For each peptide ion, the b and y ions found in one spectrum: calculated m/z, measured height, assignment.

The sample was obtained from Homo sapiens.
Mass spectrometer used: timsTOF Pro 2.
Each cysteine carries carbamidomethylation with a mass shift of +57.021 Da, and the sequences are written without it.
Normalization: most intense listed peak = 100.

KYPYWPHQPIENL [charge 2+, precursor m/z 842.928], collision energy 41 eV
246.145	28	y2
292.166	38	b2
375.187	15	y3
389.218	24	b3
488.271	26	y4
552.282	79	b4
585.324	100	y5
713.383	67	y6
738.361	45	b5
835.414	11	b6
850.442	66	y7
947.495	65	y8
972.473	19	b7
1100.531	78	b8
1133.574	35	y9
1197.584	15	b9
1296.637	17	y10
1310.668	20	b10
1393.690	34	y11
1439.711	36	b11
1556.753	16	y12

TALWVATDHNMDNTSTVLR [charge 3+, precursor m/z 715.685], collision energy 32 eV
286.176	96	b3
472.255	59	b4
488.319	82	y4
575.351	58	y5
644.309	100	y11++
701.823	77	y12++
752.346	68	y13++
787.865	90	y14++
790.442	53	y7
837.399	71	y15++
905.469	32	y8
930.439	56	y16++
986.981	49	y17++
1022.499	82	y18++
1036.509	40	y9
1150.552	6	y10

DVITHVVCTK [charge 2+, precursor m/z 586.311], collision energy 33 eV
328.187	36	b3
408.191	100	y3
429.234	63	b4
507.260	51	y4
566.293	21	b5
606.328	29	y5
665.362	31	b6
743.387	33	y6
764.430	47	b7
844.435	39	y7
957.519	27	y8
1025.508	24	b9
1056.587	29	y9

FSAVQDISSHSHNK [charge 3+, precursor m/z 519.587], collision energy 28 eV
398.215	36	y3
533.272	42	b5
576.773	100	y10++
622.306	38	y5
626.307	58	y11++
661.826	76	y12++
705.342	59	y13++
796.370	38	y7
909.454	28	y8
1024.481	65	y9
1152.539	21	y10

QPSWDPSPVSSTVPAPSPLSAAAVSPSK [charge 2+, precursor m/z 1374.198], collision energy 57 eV
234.145	30	y2
331.198	25	y3
418.230	100	y4
517.298	19	y5
588.335	38	y6
659.372	20	y7
730.409	10	y8
817.441	27	y9
1027.578	23	y11
1114.610	14	y12
1211.663	50	y13
1282.700	12	y14
1379.753	52	y15
1478.821	19	y16
1666.901	22	y18

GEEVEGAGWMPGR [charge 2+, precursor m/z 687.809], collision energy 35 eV
316.114	46	b3
329.193	100	y3
415.182	32	b4
460.234	23	y4
544.225	26	b5
646.313	21	y5
703.334	19	y6
774.372	30	y7
831.393	40	y8
915.384	18	b9
960.436	32	y9
1046.425	23	b10
1059.504	21	y10

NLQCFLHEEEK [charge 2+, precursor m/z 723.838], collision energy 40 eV
276.155	100	y2
356.193	37	b3
405.198	47	y3
516.224	66	b4
534.241	48	y4
671.299	52	y5
784.384	47	y6
913.435	6	b7
931.452	94	y7
1042.477	42	b8
1091.483	7	y8
1219.541	40	y9

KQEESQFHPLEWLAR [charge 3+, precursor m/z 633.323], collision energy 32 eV
394.227	100	y6++
545.319	23	y4
674.362	45	y5
692.362	47	y11++
787.446	66	y6
821.405	68	y13++
877.405	67	b7
884.499	15	y7
885.434	87	y14++
1021.558	38	y8

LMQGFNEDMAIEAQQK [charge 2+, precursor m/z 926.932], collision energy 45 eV
474.267	88	y4
603.310	100	y5
691.323	66	b6
716.394	62	y6
787.431	59	y7
820.366	37	b7
918.471	47	y8
935.393	63	b8
1033.498	45	y9
1137.470	6	b10
1162.541	43	y10
1276.584	20	y11
1379.597	30	b12
1423.652	24	y12
1480.674	55	y13

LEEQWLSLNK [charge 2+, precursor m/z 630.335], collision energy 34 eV
261.156	54	y2
372.177	46	b3
461.272	100	y4
500.235	34	b4
574.356	74	y5
760.435	70	y6
886.430	64	b7
888.494	92	y7
999.515	36	b8
1017.536	29	y8
1146.579	43	y9

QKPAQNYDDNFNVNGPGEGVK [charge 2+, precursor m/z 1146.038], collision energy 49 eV
432.245	42	y4
553.309	54	b5
586.320	23	y6
643.341	100	y7
667.352	66	b6
757.384	19	y8
1117.564	36	y11
1231.607	34	y12
1461.661	19	y14

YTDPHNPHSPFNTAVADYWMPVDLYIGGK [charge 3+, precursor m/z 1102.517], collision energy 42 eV
374.240	68	y4
546.792	100	y10++
573.752	60	b10++
765.414	34	y7
790.350	62	b14++
839.884	84	b15++
875.403	54	b16++
932.916	30	b17++
961.535	59	y9
1014.448	66	b18++
1092.576	37	y10
1107.487	57	b19++
1173.008	53	b20++
1278.655	32	y11
1556.745	13	y13

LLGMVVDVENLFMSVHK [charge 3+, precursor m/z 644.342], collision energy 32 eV
227.175	40	b2
284.172	69	y2
470.272	100	y4
601.313	43	y5
659.827	63	y11++
709.361	87	y12++
852.926	63	y15++
861.465	20	y7
1104.551	41	y9

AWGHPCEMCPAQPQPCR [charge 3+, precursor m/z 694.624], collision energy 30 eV
432.202	48	y3
452.204	46	b4
477.235	48	y8++
560.261	97	y4
565.204	16	b9++
613.731	65	b10++
657.314	100	y5
709.287	13	b6
713.279	56	b12++
785.372	47	y6
969.371	61	b8
1129.401	59	b9